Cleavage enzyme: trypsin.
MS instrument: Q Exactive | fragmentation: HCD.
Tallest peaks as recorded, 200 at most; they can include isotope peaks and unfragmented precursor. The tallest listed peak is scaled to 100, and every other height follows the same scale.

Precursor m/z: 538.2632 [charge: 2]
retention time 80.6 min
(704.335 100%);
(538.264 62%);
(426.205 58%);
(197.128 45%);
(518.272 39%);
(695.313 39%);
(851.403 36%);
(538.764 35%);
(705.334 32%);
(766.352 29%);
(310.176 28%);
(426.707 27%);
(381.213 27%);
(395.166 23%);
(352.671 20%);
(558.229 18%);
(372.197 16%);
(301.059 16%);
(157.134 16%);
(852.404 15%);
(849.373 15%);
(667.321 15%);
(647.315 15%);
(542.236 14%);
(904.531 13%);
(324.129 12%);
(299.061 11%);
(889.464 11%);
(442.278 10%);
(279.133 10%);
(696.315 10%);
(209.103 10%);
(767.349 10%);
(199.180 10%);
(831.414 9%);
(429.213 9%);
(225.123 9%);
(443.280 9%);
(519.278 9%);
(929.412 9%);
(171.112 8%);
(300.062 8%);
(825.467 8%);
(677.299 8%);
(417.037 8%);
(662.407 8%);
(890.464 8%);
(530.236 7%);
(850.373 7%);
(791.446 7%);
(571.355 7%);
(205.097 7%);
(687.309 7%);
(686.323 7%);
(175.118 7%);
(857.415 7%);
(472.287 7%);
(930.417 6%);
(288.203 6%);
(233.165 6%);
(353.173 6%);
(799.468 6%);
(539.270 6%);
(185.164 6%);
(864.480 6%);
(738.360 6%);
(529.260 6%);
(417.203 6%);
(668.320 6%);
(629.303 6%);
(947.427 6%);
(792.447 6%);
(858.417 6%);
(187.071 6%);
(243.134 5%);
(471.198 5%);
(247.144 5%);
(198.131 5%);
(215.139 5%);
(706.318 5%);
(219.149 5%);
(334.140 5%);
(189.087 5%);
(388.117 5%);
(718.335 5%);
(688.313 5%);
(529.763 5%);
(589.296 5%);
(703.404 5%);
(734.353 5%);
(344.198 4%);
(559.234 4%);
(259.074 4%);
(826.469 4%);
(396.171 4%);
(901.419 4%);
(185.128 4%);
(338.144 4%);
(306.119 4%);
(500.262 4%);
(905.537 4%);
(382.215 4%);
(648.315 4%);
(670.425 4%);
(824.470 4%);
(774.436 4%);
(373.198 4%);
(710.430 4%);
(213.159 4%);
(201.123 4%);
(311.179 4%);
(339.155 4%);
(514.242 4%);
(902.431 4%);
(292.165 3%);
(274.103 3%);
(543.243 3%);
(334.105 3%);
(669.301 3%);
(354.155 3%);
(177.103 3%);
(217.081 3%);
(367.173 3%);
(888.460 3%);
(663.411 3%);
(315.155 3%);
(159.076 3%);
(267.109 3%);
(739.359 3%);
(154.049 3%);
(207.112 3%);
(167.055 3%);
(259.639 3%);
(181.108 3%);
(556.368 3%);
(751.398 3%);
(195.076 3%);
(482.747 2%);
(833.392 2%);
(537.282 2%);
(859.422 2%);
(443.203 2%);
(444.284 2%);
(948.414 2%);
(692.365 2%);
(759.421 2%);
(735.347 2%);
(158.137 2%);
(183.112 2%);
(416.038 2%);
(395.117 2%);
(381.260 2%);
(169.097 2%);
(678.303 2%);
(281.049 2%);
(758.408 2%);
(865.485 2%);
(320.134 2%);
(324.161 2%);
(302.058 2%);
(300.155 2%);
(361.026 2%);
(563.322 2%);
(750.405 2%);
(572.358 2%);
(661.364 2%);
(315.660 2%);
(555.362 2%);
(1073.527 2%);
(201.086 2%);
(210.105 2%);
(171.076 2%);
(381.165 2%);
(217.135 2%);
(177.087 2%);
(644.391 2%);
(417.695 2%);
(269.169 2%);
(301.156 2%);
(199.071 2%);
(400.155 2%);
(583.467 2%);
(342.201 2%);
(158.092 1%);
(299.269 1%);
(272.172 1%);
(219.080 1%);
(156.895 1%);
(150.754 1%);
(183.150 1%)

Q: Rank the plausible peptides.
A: [Gln->pyro-Glu]-QLFGEHAYK (0.99)

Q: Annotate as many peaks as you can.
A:
- internal-GE-CO, 159.08
- internal-FG-CO, 177.10
- internal-HA-CO, 181.11
- internal-GE, 187.07
- a2, 197.13
- a2 isotope, 198.13
- internal-FG, 205.10
- b2-H2O, 207.11
- internal-HA, 209.10
- internal-HA isotope, 210.11
- b2, 225.12
- y4²⁺, 259.64
- internal-EH, 267.11
- y2-H2O, 292.17
- internal-GEH-H2O, 306.12
- y2, 310.18
- y2 isotope, 311.18
- y5-H2O²⁺, 315.16
- y5-H2O²⁺ isotope, 315.66
- internal-EHA-H2O, 320.13
- internal-GEH, 324.13
- y5²⁺, 324.16
- internal-FGE, 334.14
- internal-EHA, 338.14
- b6-H2O²⁺, 339.16
- a3, 344.20
- y6²⁺, 352.67
- y6²⁺ isotope, 353.17
- y3, 381.21
- y3 isotope, 382.22
- internal-GEHA, 395.17
- internal-GEHA isotope, 396.17
- y7-H2O²⁺, 417.20
- y7-NH3²⁺, 417.70
- y7²⁺, 426.21
- y7²⁺ isotope, 426.71
- b4, 429.21
- internal-FGEH, 471.20
- y8²⁺, 482.75
- y4-H2O, 500.26
- y4, 518.27
- y4 isotope, 519.28
- precursor-H2O²⁺, 529.26
- precursor-H2O²⁺ isotope, 529.76
- precursor²⁺, 538.26
- precursor²⁺ isotope, 538.76
- precursor²⁺ 2nd isotope, 539.27
- y5-H2O, 629.30
- y5, 647.32
- y5 isotope, 648.32
- a6, 667.32
- a6 isotope, 668.32
- b6-H2O, 677.30
- b6-H2O isotope, 678.30
- y6-H2O, 686.32
- y6-NH3, 687.31
- y6-NH3 isotope, 688.31
- b6, 695.31
- b6 isotope, 696.32
- y6, 704.34
- y6 isotope, 705.33
- a7, 738.36
- a7 isotope, 739.36
- b7, 766.35
- b7 isotope, 767.35
- y7-H2O, 833.39
- y7, 851.40
- y7 isotope, 852.40
- a8, 901.42
- a8 isotope, 902.43
- b8, 929.41
- b8 isotope, 930.42
Probably mixed in: AIDAM[Oxidation]IPIGR (2+), giving y1 175.12, b2 185.13, b3 300.16, y4 442.28, y5 555.36, y8 888.46